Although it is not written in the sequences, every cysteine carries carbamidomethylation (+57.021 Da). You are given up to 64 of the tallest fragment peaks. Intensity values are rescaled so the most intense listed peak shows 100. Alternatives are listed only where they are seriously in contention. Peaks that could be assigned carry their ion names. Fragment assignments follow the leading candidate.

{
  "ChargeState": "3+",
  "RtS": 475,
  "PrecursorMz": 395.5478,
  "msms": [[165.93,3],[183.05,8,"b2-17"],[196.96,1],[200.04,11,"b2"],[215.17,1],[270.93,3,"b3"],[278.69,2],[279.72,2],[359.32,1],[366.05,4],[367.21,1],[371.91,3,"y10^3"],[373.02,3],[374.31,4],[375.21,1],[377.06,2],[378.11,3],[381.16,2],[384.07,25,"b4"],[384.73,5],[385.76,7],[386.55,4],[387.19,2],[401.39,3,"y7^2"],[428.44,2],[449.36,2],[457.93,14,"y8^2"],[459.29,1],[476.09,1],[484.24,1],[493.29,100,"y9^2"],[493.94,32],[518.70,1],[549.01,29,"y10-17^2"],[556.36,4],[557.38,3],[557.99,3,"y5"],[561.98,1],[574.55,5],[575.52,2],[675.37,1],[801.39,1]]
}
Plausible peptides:
1. AQALNEGKPEK (99%)
Modifications: none | Elemental formula: C50H85N15O18 | From protein: Elongation factor Ts (tsf, A0A1F2PDM2) | Position in protein: 126-136 | Organism: Acetobacterium wieringae | Neutral mass: 1183.622 Da | Order not fixed by the main ion series: N5-E6, G7-K11

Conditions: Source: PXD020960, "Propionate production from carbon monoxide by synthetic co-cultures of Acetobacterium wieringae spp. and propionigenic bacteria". The study's record names Acetobacterium wieringae and Anaerotignum neopropionicum DSM 3847. The sample: strain: Acetobacterium wieringae strain JM + Anaerotignum neopropionicum DSM 3847; material: cell pellet; treatment: carbon monoxide with 20 mM acetate; medium: basal medium with 1 mM formate, 0.1 g/L yeast extract, 20 mM acetate, CO/N2/CO2 (50:30:20) headspace; time: day 4; extract: SDS lysate, in-gel trypsin digest; fraction: gel slice 2. The proteins underwent trypsin digestion. Precursors were fragmented using CID; instrument: LTQ Orbitrap. Low-resolution MS/MS; allow 0.5 m/z on fragment masses.